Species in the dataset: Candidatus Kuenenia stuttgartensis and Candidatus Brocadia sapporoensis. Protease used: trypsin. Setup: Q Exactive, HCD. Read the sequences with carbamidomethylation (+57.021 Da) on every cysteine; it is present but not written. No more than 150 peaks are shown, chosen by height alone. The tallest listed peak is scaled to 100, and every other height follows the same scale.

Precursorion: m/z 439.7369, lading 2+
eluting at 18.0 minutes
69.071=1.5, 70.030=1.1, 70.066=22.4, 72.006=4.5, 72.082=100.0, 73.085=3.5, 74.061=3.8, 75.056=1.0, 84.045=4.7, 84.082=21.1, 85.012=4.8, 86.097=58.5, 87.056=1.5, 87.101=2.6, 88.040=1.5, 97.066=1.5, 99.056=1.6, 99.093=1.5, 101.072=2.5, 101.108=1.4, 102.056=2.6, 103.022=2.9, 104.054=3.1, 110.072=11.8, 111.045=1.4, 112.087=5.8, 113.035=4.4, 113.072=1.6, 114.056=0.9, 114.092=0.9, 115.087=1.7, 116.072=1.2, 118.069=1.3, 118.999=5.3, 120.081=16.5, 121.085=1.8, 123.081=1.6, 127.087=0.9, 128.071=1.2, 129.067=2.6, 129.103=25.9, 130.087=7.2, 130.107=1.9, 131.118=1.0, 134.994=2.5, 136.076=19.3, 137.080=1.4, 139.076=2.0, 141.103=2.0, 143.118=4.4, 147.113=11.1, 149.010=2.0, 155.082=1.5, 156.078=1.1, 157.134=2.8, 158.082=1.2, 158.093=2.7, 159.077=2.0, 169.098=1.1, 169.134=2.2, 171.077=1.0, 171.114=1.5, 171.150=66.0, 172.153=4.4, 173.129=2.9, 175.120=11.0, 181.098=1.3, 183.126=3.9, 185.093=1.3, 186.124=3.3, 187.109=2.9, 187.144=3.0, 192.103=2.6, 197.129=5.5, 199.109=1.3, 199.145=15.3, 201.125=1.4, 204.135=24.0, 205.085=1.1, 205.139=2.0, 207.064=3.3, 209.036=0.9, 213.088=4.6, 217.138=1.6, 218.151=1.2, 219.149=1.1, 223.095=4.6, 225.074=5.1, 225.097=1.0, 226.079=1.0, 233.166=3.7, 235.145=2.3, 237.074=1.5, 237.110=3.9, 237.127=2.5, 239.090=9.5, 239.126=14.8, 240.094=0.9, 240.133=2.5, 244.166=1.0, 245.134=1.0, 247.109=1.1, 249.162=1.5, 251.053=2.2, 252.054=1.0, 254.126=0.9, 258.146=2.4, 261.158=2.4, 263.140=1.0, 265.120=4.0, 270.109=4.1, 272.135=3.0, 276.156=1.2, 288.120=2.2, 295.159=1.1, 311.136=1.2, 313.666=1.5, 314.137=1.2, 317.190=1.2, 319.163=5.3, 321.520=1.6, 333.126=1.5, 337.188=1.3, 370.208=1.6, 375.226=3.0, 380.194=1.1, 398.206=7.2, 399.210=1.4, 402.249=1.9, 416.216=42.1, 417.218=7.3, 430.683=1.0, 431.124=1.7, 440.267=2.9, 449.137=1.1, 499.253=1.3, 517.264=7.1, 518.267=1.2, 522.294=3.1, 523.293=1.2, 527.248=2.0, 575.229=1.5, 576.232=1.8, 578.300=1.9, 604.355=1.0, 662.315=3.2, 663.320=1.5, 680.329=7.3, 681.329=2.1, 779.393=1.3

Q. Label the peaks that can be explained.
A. 147.113 y1; 204.135 y2; 319.163 y3; 416.216 y4; 517.264 y5; 680.329 y6; 779.393 y7; 199.145 b2; 129.103 y1-H2O; 130.087 y1-NH3; 186.124 y2-H2O; 187.109 y2-NH3; 398.206 y4-H2O; 499.253 y5-H2O; 662.315 y6-H2O; 171.150 a2; 171.114 int(TP-CO); 181.098 int(TP-H2O); 185.093 int(PD-CO); 199.109 int(TP); 213.088 int(PD); 235.145 int(VY-CO); 247.109 int(YT-H2O); 263.140 int(VY); 265.120 int(YT); 270.109 int(PDG); 314.137 int(TPD); 70.066 imm(P); 72.082 imm(V); 74.061 imm(T); 84.082 imm(K-NH3); 88.040 imm(D); 101.108 imm(K); 136.076 imm(Y); 73.085 imm(V) isotope; 130.107 y1-H2O isotope; 137.080 imm(Y) isotope; 172.153 a2 isotope; 205.139 y2 isotope; 399.210 y4-H2O isotope; 417.218 y4 isotope; 518.267 y5 isotope; 663.320 y6-H2O isotope; 681.329 y6 isotope

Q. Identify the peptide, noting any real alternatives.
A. {"VVYTPDGK": 0.99}

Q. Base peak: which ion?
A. What appears at m/z 72.082 is imm(V), namely the immonium ion of valine.

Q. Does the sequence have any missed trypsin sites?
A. None were missed.